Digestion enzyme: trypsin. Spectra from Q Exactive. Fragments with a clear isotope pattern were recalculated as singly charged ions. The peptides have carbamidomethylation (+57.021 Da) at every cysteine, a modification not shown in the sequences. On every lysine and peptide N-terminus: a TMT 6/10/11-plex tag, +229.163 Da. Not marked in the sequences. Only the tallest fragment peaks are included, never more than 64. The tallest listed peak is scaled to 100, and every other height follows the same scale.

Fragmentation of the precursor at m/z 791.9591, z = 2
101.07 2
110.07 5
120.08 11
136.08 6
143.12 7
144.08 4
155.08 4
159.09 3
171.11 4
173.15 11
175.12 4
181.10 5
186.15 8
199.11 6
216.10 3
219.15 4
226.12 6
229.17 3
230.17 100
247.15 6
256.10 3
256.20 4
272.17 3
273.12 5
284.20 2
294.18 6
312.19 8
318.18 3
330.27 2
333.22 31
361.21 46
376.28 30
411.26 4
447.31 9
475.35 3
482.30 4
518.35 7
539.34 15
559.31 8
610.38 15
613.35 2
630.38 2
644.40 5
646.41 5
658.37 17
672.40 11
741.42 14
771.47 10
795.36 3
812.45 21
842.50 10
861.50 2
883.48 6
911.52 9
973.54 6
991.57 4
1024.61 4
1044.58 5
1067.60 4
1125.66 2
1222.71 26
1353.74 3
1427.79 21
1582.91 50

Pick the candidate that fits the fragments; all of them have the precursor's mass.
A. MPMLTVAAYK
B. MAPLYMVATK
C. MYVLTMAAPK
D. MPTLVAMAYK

Option D, MPTLVAMAYK. Compare the matched b and y ions: 8 for A, 3 for B, 3 for C and 16 for D.

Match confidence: 0.99
Assignments:
| m/z | ion |
|---|---|
| 376.28 | y1 +K |
| 539.34 | y2 +Y |
| 610.38 | y3 +A |
| 741.42 | y4 +M |
| 812.45 | y5 +A |
| 911.52 | y6 +V |
| 1024.61 | y7 +L |
| 1125.66 | y8 +T |
| 1222.71 | y9 +P |
| 361.21 | b1 +M |
| 559.31 | b3 +PT |
| 672.40 | b4 +L |
| 771.47 | b5 +V |
| 842.50 | b6 +A |
| 973.54 | b7 +M |
| 1044.58 | b8 +A |
| 333.22 | a1 |
| 644.40 | a4 |
| 1582.91 | parent |
| 143.12 | internal VA-CO |
| 171.11 | internal VA |
| 181.10 | internal PT-H2O |
| 199.11 | internal PT |
| 284.20 | internal LVA |
| 294.18 | internal PTL-H2O |
| 312.19 | internal PTL |
| 411.26 | internal PTLV |
| 482.30 | internal PTLVA |
| 136.08 | Y immonium |
| 230.17 | cleaved tag |